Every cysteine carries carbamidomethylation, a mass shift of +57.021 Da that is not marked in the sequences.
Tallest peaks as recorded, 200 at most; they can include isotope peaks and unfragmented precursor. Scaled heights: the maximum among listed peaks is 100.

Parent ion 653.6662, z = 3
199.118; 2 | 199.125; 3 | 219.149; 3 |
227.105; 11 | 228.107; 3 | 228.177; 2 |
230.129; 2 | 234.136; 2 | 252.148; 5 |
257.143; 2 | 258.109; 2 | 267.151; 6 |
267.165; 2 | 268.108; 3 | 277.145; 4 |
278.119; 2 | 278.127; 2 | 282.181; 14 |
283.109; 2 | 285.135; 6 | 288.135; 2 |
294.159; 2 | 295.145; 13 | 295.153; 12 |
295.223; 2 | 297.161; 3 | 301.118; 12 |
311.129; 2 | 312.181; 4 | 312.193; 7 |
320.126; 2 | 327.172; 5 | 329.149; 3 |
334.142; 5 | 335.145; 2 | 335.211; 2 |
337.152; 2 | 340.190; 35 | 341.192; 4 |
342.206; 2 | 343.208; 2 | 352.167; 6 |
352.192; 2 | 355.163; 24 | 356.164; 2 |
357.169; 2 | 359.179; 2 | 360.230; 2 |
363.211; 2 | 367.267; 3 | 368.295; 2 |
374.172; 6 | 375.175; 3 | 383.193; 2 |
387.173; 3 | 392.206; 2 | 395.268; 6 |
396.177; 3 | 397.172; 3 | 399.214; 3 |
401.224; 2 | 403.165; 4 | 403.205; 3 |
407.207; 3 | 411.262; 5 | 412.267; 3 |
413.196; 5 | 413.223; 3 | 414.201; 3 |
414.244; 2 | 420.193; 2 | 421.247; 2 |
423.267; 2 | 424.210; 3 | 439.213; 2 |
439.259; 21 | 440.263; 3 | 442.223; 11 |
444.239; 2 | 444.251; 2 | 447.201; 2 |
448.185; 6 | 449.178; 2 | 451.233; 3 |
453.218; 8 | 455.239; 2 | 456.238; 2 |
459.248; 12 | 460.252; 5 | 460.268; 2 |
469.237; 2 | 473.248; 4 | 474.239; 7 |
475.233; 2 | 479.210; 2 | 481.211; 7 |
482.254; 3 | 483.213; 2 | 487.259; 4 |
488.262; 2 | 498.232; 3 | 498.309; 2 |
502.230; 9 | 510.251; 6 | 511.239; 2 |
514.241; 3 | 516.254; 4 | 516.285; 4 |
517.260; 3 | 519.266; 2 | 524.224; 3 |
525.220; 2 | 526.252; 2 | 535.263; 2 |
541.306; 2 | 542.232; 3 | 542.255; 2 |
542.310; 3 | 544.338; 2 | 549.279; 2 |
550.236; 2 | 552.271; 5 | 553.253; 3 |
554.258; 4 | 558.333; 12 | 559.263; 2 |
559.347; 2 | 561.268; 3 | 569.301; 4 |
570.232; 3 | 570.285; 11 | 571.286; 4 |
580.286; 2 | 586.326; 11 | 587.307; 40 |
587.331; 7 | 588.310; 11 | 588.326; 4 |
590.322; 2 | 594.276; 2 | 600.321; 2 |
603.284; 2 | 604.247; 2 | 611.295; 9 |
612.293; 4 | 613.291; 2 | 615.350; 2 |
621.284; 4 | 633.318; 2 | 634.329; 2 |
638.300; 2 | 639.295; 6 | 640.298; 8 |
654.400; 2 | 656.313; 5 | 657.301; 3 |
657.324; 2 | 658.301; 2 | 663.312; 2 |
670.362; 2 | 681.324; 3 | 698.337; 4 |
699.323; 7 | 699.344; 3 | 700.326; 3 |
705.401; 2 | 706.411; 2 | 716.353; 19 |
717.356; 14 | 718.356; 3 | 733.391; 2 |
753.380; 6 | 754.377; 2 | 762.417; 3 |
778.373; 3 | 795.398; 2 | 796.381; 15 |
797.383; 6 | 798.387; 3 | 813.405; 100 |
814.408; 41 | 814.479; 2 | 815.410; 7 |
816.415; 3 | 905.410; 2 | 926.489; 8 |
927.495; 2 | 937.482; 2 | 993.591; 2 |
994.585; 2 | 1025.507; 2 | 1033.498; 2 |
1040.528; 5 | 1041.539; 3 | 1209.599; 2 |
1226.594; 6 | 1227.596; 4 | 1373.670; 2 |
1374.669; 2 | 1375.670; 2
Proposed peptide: PEIVFFGENLPEQFHR
P(correct): 99%
PTMs: none | Elemental formula: C92H131N23O25 | Monoisotopic mass: 1957.9686 Da | Mass error: +4.1 ppm | Cleavages seen: 12 of 15 | From protein: NAD-dependent protein deacetylase sirtuin-1 (SIRT1, Q96EB6) | Order not fixed by the main ion series: P1-E2, G7-E8, H15-R16
Peak labels: 227.11 = b2, 228.11 = b2 13C, 230.13 = y3++, 257.14 = int(FH-CO), 258.11 = int(EQ), 267.15 = int(FF-CO), 285.14 = int(FH), 294.16 = y4++, 295.15 = int(FF), 295.15 = y2-NH3, 301.12 = int(GEN), 312.18 = y2, 312.19 = a3, 334.14 = int(FGE), 335.15 = int(FGE) 13C, 337.15 = int(PEQ-H2O), 340.19 = b3, 341.19 = b3 13C, 342.21 = int(EIV), 352.17 = int(FFG), 355.16 = int(PEQ), 356.16 = int(PEQ) 13C, 360.23 = int(IVF), 407.21 = y6++, 411.26 = a4, 412.27 = a4 13C, 413.20 = int(QFH), 414.20 = int(GENL), 421.25 = b4-H2O, 439.26 = b4, 440.26 = b4 13C, 442.22 = y3-NH3, 448.19 = int(FGEN), 455.24 = y7-NH3++, 459.25 = y3, 460.25 = y3 13C, 481.21 = int(FFGE), 502.23 = int(PEQF), 558.33 = a5, 569.30 = y4-H2O, 570.29 = y4-NH3, 571.29 = y4-NH3 13C, 586.33 = b5, 587.31 = y4, 587.33 = b5 13C, 588.31 = y4 13C, 639.30 = int(PEQFH), 698.34 = y5-H2O, 699.32 = y5-NH3, 699.34 = y5-H2O 13C, 700.33 = y5-NH3 13C, 705.40 = a6, 706.41 = a6 13C, 716.35 = y5, 717.36 = y5 13C, 718.36 = y5 13C2, 733.39 = b6, 795.40 = y6-H2O, 796.38 = y6-NH3, 797.38 = y6-NH3 13C, 798.39 = y6-NH3 13C2, 813.41 = y6, 814.41 = y6 13C, 815.41 = y6 13C2, 816.42 = y6 13C3, 926.49 = y7, 927.50 = y7 13C, 1033.50 = b9, 1040.53 = y8, 1041.54 = y8 13C, 1226.59 = y10, 1227.60 = y10 13C, 1373.67 = y11, 1374.67 = y11 13C, 1375.67 = y11 13C2

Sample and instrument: Sample organism: Homo sapiens. The study examines how the deacetylase Sirt1 binds and deacetylates the tumor suppressor p53, using recombinant proteins expressed in E. coli. Acetylated and non-acetylated p53 variants (monomeric, dimeric, tetrameric) were incubated with Sirt1 and analysed by native MS, time-resolved deacetylation LC-MS and DSBU cross-linking MS. Sample details: material: recombinant Sirt1; treatment: DSBU cross-linking; extract: AspN and trypsin digest. Peptides were generated by digestion with trypsin.